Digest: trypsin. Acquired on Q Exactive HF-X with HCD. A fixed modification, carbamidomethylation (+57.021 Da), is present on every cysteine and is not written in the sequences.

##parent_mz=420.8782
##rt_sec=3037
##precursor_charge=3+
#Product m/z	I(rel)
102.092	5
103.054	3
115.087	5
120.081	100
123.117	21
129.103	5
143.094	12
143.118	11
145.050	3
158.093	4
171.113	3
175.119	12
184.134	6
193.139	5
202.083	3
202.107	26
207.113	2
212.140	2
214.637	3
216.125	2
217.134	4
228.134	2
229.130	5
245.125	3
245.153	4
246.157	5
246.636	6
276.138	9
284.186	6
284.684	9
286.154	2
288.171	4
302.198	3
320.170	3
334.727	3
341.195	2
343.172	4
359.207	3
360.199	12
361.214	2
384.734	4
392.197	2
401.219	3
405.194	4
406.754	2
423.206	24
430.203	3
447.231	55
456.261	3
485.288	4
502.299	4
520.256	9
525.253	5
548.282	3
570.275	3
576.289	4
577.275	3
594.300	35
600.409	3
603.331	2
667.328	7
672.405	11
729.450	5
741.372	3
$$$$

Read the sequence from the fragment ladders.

The 3+ precursor at m/z 420.8782 corresponds to a neutral mass of 1259.613 Da.

Starting from water plus a proton (19.018), the y series reads from the C-terminus:
y1 175.119: +156.101 = R
y2 246.157: +71.038 = A
y3 360.199: +114.042 = N
y4 447.231: +87.032 = S
y5 594.300: +147.069 = F
y6 741.372: +147.072 = F
From the last y ion to the intact peptide (MH+): 519.25 = a stretch of undetermined residues

b series from the N-terminal end, starting value H+ (1.007):
b2 276.138: +275.131 = tentatively F + Q, or K + M(+15.99), order unknown
b3 423.206: +147.068 = F
b4 520.256: +97.050 = P
b5 667.328: +147.072 = F

These steps get as far as <275.131>FPFFSNAR, leaving the gaps open.

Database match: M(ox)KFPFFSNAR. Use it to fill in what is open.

M(ox)K weighs 275.130, for the gap of 275.131.
The peptide's calculated mass is 1259.612 Da.

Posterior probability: 99%
Identified fragments:
175.119	y1 +R
246.157	y2 +A
360.199	y3 +N
447.231	y4 +S
594.300	y5 +F
741.372	y6 +F
276.138	b2 +M(ox)K
423.206	b3 +F
520.256	b4 +P
667.328	b5 +F
158.093	y1-NH3
229.130	y2-NH3
343.172	y3-NH3
430.203	y4-NH3
576.289	y5-H2O
577.275	y5-NH3
212.140	b2-CH4SO
359.207	b3-CH4SO
405.194	b3-H2O
456.261	b4-CH4SO
603.331	b5-CH4SO
202.083	int. SN
392.197	int. FPF
120.081	imm. F